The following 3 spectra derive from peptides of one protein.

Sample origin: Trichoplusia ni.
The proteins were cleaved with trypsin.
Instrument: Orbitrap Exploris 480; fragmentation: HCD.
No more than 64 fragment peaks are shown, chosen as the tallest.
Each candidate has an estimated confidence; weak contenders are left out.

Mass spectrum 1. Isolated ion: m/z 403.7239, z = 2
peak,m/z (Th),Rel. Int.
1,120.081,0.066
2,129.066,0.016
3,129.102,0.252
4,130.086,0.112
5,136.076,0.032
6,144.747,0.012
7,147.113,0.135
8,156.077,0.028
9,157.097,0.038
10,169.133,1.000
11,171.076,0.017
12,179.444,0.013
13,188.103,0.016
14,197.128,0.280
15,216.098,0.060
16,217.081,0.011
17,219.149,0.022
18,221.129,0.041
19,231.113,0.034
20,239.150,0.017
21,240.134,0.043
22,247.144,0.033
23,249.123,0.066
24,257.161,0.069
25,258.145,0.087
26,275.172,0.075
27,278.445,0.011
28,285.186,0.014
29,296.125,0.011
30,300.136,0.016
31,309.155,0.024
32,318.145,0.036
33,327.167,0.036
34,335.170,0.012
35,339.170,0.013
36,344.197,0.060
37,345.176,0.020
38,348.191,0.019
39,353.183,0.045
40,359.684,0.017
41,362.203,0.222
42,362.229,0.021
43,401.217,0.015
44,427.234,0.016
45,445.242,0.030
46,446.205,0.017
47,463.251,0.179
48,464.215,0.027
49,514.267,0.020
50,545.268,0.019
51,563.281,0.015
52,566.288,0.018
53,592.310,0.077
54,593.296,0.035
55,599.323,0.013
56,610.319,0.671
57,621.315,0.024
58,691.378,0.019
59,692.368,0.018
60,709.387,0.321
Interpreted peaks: 147.113 (y1 +K); 275.172 (y2 +Q); 362.203 (y3 +S); 463.251 (y4 +T); 610.319 (y5 +F); 709.387 (y6 +V); 197.128 (b2 +PV); 344.197 (b3 +F); 445.242 (b4 +T); 129.102 (y1-18); 130.086 (y1-17); 257.161 (y2-18); 258.145 (y2-17); 345.176 (y3-17); 592.310 (y5-18); 593.296 (y5-17); 691.378 (y6-18); 427.234 (b4-18); 514.267 (b5-18); 169.133 (a2); 188.103 (int(SQ-28)); 216.098 (int(SQ)); 219.149 (int(VF-28)); 221.129 (int(FT-28)); 231.113 (int(FT-18)); 247.144 (int(VF)); 249.123 (int(FT)); 348.191 (int(VFT)); 464.215 (int(FTSQ)); 120.081 (immonium F)
Candidate peptides:
- PVFTSQK: 99%

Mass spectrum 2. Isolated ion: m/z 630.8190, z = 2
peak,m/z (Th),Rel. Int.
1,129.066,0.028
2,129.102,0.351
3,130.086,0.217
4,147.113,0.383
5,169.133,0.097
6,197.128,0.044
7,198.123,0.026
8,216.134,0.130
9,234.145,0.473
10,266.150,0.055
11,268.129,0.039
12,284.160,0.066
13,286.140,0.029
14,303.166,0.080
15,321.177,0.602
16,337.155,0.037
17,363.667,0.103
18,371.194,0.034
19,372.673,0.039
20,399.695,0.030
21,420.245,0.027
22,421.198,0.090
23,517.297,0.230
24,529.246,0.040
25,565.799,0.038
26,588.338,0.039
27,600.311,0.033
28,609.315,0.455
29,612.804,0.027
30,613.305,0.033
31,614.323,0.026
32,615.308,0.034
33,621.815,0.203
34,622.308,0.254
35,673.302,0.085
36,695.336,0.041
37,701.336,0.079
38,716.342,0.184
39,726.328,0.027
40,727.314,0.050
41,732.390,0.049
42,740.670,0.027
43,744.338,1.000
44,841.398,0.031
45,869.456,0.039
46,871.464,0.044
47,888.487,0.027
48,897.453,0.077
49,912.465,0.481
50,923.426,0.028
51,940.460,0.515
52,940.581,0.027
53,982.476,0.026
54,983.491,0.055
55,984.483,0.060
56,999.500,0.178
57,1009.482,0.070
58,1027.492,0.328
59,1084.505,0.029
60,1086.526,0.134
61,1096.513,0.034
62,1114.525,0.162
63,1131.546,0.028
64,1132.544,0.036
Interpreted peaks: 147.113 (y1 +K); 234.145 (y2 +S); 321.177 (y3 +S); 420.245 (y4 +V); 517.297 (y5 +P); 588.338 (y6 +A); 732.390 (y8 +GS); 888.487 (y9 +R); 565.799 (y11^2 +NQ); 529.246 (b4); 673.302 (b6 +GS); 337.155 (b6^2); 744.338 (b7 +A); 372.673 (b7^2); 841.398 (b8 +P); 421.198 (b8^2); 940.460 (b9 +V); 1027.492 (b10 +S); 1114.525 (b11 +S); 129.102 (y1-18); 130.086 (y1-17); 216.134 (y2-18); 303.166 (y3-18); 871.464 (y9-17); 726.328 (b7-18); 727.314 (b7-17); 363.667 (b7-18^2); 923.426 (b9-17); 1009.482 (b10-18); 1096.513 (b11-18); 716.342 (a7); 912.465 (a9); 999.500 (a10); 1086.526 (a11); 621.815 (precursor-18^2); 622.308 (precursor-17^2); 169.133 (int(PV-28)); 197.128 (int(PV)); 266.150 (int(PVS-18)); 284.160 (int(PVS)); 371.194 (int(PVSS))
Candidate peptides:
- (+43.01)-SNQRGSAPVSSK: 90%

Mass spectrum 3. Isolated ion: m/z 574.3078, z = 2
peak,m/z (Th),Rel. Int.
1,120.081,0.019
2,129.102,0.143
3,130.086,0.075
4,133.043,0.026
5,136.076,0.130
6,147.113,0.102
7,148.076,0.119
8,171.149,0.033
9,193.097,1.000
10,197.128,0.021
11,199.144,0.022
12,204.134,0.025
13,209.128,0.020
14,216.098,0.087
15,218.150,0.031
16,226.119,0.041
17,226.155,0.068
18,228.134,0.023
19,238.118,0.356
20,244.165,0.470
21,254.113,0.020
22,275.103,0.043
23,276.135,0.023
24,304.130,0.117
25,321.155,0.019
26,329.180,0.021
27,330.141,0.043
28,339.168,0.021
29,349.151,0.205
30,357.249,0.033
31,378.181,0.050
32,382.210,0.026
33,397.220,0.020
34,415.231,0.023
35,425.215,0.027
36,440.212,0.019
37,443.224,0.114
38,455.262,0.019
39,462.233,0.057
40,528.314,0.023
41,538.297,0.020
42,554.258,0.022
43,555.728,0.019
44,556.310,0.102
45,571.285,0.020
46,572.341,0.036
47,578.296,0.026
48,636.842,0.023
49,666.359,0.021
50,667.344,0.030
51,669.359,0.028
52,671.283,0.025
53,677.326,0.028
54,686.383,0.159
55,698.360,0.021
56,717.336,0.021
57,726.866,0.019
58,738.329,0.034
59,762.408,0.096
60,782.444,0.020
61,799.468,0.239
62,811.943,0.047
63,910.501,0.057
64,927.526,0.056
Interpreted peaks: 147.113 (y1 +K); 244.165 (y2 +P); 357.249 (y3 +I); 572.341 (y5 +TN); 686.383 (y6 +N); 799.468 (y7 +I); 927.526 (y8 +Q); 349.151 (b2 +(+57.02)-YQ); 462.233 (b3 +I); 677.326 (b5 +NT); 129.102 (y1-18); 130.086 (y1-17); 226.155 (y2-18); 669.359 (y6-17); 782.444 (y7-17); 910.501 (y8-17); 455.262 (y8-18^2); 193.097 (a1); 321.155 (a2); 216.098 (int(NT)); 228.134 (int(IN)); 329.180 (int(INT)); 330.141 (int(NTN)); 443.224 (int(INTN)); 136.076 (immonium Y)
Candidate peptides:
- (+57.02)-YQINTNIPK: 90%

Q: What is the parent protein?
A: Protein PRRC2C-like (LOC113493000, A0A7E5VE28).